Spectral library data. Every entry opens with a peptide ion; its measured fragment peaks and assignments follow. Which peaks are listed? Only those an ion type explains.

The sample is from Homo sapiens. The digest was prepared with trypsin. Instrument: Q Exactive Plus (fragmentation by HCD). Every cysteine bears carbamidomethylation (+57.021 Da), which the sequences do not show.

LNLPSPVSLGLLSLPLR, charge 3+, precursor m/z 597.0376
<pre>
"173.128","6" int. SL-CO
"175.119","11" y1+
"197.129","5" int. PV
"200.139","8" a2+
"201.124","5" int. SL
"211.108","10" b2-NH3+
"228.134","64" b2+
"258.147","4" int. SLG
"341.219","9" b3+
"368.228","6" y3-NH3+
"381.214","9" int. PSPV
"385.258","36" y3+
"498.339","28" y4+
"567.358","6" y5-H2O+
"585.371","100" y5+
"680.451","4" y6-H2O+
"698.456","58" y6+
"790.445","8" b8-H2O+
"808.460","11" b8+
"811.539","9" y7+
"868.562","36" y8+
"961.541","11" b10-NH3+
"978.566","16" b10+
"981.649","8" y9+
"1068.679","12" y10+
</pre>
Probability: 99%

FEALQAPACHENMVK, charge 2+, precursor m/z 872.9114
<pre>
"120.081","8" immonium F
"147.112","10" y1+
"185.128","6" int. AL
"242.150","6" int. LQ
"246.180","5" y2+
"249.122","8" a2+
"277.118","27" b2+
"313.187","12" int. ALQ
"348.155","62" b3+
"433.242","7" a4+
"461.239","13" b4+
"543.243","6" y9++
"578.764","5" y10++
"620.307","4" y5+
"633.785","6" y11-H2O++
"634.280","10" y11-NH3++
"660.330","11" b6+
"699.336","8" y12++
"726.334","5" y13-NH3++
"734.864","13" y13++
"757.366","9" y6+
"799.867","5" b14++
"917.393","5" y7+
"1068.455","5" y9-NH3+
"1085.488","100" y9+
"1139.501","5" y10-NH3+
"1156.522","59" y10+
"1267.551","18" y11-NH3+
"1397.664","8" y12+
"1468.707","5" y13+
</pre>
Probability: 99%

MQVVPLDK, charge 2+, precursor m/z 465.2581
<pre>
"129.102","18" y1-H2O+
"130.086","8" y1-NH3+
"147.113","23" y1+
"243.081","10" b2-NH3+
"260.106","55" b2+
"262.141","16" y2+
"326.171","14" int. PLD
"359.175","15" b3+
"390.733","23" y7-H2O++
"454.266","8" y4-H2O+
"472.276","100" y4+
"571.348","25" y5+
"670.411","50" y6+
"781.450","23" y7-NH3+
"798.471","11" y7+
</pre>
Probability: 99%